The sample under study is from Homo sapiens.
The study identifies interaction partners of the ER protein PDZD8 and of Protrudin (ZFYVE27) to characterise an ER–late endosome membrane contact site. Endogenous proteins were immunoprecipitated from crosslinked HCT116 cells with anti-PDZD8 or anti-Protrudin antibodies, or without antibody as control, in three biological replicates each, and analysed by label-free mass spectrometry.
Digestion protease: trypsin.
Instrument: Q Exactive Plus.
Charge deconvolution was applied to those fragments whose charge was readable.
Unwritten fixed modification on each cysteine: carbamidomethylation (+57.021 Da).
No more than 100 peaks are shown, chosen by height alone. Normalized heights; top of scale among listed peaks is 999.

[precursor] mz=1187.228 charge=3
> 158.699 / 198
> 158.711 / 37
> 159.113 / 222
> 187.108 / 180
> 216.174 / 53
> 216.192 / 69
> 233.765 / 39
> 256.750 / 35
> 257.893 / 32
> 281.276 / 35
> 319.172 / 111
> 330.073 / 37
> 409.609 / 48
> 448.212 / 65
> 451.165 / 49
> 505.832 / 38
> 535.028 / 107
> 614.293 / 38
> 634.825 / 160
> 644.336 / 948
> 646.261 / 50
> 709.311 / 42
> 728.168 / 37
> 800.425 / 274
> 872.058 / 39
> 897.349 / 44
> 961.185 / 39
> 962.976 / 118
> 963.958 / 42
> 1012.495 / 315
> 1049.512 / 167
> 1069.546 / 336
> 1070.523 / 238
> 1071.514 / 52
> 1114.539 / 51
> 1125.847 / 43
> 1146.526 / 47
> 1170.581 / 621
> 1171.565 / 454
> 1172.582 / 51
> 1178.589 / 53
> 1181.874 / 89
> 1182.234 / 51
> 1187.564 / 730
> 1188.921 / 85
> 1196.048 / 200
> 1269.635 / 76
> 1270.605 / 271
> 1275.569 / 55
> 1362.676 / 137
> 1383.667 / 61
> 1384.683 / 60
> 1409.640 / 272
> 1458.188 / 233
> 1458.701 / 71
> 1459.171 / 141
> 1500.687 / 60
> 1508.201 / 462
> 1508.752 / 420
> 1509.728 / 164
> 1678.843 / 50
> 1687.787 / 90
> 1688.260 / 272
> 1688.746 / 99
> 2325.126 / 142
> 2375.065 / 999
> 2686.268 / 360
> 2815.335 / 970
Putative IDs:
1. SVGDGETVEFDVVEGEKGAEAANVTGPDGVPVEGSR	probable
Mods: none | Monoisotopic mass: 3558.6598 Da | Share of listed intensity explained: 46% | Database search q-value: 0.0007 | Protein match: Y-box-binding protein 3 (YBX3, P16989) | Protein's organism: Homo sapiens | Order not shown by the fragments: S1-V2, G3-E6, F10-V12, V13-A22, P27-D28, G29-V30, P31-V32, G34-R36
Matched peaks: a2 = 159.113 | b2 = 187.108 | y3 = 319.172 | y4 = 448.212 | y6 = 644.336 | b7 = 646.261 | y8 = 800.425 | y10 = 1012.495 | y11 = 1069.546 | y12 = 1170.581 | y13 = 1269.635 | y14 = 1383.667 | y30++ = 1508.201 | y16-NH3 = 1508.752 | y24 = 2325.126 | y27 = 2686.268 | y28 = 2815.335